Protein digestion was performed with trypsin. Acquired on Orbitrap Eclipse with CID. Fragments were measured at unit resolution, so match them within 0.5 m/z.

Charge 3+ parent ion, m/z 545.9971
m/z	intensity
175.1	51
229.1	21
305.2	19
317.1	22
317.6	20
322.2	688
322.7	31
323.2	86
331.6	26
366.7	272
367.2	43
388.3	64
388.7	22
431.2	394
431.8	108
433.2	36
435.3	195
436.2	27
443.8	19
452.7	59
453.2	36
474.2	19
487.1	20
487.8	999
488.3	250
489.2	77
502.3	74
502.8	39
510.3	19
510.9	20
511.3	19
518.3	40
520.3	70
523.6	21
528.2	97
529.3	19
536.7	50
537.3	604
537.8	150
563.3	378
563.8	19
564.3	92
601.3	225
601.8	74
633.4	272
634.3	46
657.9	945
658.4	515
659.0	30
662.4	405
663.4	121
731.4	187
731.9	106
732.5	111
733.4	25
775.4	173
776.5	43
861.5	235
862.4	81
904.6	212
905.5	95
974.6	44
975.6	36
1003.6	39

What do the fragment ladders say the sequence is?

The precursor m/z of 545.9971 at charge 3+ translates to a neutral mass of 1634.969 Da.

Start at 19.018 (water plus a proton) and follow the y series from the C-terminus:
y1 175.1: +156.1 = R
y2 322.2: +147.1 = F
y3 435.3: +113.1 = L/I
y4 563.3: +128.0 = Q
y5 662.4: +99.1 = V
y6 775.4: +113.0 = L/I
y7 904.6: +129.2 = E
y8 1003.6: +99.0 = V
Gap between the last y ion and the whole peptide (MH+): 632.4 = a gap that this step does not resolve

The b series goes from the N-terminus, and its starting value is a proton (1.007):
b2 520.3: +519.3 = a gap (could be N + T, or Q + S, after taking off the terminal +304.21, in either order)
b3 633.4: +113.1 = L/I
b5 861.5: +228.1 = a gap (could be D + L/I, or E + V, or M + P, or N + N, in either order)
b6 974.6: +113.1 = L/I

Combined: [gap 519.3]LVELVQLFR. These steps give only the mass of each gap. Any L could be I.

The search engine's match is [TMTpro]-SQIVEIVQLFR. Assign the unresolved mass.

519.3: [TMTpro]-SQ, 519.298 by calculation
Whole peptide: calculated 1634.968 Da, measured 1634.969.

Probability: 99%
Annotation: 175.1 y1, 322.2 y2, 435.3 y3, 563.3 y4, 662.4 y5, 331.6 y5^2, 775.4 y6, 388.3 y6^2, 904.6 y7, 1003.6 y8, 520.3 b2, 633.4 b3, 366.7 b4^2, 861.5 b5, 431.2 b5^2, 974.6 b6, 487.8 b6^2, 537.3 b7^2, 601.3 b8^2, 657.9 b9^2, 731.4 b10^2, 528.2 b7-18^2, 436.2 y3 M+1, 634.3 b3 M+1, 663.4 y5 M+1, 776.5 y6 M+1, 862.4 b5 M+1, 905.5 y7 M+1